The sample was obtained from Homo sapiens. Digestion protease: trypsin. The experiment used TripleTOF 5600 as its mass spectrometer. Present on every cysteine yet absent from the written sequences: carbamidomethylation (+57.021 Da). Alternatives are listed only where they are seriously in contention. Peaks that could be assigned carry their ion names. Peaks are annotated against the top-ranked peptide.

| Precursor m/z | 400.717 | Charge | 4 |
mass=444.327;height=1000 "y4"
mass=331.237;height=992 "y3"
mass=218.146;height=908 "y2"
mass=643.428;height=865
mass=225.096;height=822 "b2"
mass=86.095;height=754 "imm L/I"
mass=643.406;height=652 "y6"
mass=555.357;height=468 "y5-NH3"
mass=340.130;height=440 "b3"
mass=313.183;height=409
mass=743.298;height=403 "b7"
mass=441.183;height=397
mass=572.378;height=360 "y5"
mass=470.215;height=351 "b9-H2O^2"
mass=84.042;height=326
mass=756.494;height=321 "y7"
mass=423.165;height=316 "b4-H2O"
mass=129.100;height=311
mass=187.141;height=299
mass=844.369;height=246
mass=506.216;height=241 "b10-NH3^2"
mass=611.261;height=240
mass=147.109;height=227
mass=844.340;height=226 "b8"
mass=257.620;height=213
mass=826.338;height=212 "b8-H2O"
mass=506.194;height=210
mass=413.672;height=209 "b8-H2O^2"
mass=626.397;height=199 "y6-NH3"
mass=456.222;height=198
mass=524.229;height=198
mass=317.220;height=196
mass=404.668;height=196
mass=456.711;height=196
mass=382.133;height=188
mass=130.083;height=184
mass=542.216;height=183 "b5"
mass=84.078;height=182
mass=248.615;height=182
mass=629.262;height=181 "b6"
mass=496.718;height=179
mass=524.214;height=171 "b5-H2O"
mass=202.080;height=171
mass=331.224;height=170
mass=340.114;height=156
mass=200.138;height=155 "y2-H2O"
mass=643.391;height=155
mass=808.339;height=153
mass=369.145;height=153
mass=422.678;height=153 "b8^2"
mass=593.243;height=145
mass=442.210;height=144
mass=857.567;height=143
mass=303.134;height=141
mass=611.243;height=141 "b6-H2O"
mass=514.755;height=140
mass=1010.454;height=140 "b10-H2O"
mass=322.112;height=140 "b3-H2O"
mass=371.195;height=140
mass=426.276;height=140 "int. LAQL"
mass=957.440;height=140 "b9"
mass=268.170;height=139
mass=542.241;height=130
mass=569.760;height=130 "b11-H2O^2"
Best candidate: SHDTTSNTLAQLLAK
Probability: 99%
Lower-ranked matches: none close
Mods: none
Calculated mass: 1598.8264 Da
Share of listed intensity explained: 58%
Cleavages seen: 11 of 14
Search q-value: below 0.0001
Source protein: Caveolae-associated protein 3 (CAVIN3, Q969G5)
Protein positions: 70-84
Protein's organism: Homo sapiens